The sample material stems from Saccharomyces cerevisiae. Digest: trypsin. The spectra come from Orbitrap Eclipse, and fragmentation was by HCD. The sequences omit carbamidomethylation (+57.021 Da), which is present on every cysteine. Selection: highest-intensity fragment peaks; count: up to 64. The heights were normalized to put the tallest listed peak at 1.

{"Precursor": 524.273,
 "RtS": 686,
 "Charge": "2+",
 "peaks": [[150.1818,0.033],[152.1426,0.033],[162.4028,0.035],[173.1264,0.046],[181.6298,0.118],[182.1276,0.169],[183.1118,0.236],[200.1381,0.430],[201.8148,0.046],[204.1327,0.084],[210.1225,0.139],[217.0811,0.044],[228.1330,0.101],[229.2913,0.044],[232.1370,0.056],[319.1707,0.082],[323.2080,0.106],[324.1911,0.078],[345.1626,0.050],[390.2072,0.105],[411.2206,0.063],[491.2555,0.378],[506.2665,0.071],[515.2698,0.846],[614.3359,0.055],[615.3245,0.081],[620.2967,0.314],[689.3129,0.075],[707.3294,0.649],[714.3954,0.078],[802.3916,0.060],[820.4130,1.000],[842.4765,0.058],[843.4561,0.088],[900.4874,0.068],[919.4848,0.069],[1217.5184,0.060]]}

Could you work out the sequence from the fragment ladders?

The neutral mass calculated from the precursor m/z 524.273 and charge 2+ is 1046.531 Da.

Beginning at water plus a proton (19.018), read the y ions from the C-terminus:
y2 232.1370: +213.1192 = possibly G + R, or N + V (order not shown)
y3 319.1707: +87.0337 = S
y4 390.2072: +71.0365 = A
y5 491.2555: +101.0483 = T
y6 620.2967: +129.0412 = E
y7 707.3294: +87.0327 = S
y8 820.4130: +113.0836 = L/I
y9 919.4848: +99.0718 = V
MH+ exceeds the last y ion by 128.05, corresponding to Q

Combined: QVLSETAS[213.1192]. These steps give only the mass of each gap. L is written for L/I.

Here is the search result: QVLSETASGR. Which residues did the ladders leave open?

213.1192: GR, 213.123 by calculation
The whole peptide comes to 1046.536 Da, against 1046.531 measured.

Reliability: 99%
Interpreted peaks: 232.14 = y2; 319.17 = y3; 390.21 = y4; 491.26 = y5; 620.30 = y6; 707.33 = y7; 820.41 = y8; 919.48 = y9; 228.13 = b2; 689.31 = y7-H2O; 345.16 = y7-H2O++; 210.12 = b2-H2O; 323.21 = b3-H2O; 324.19 = b3-NH3; 411.22 = b4-NH3; 200.14 = a2; 515.27 = precursor-H2O++; 217.08 = internal-SE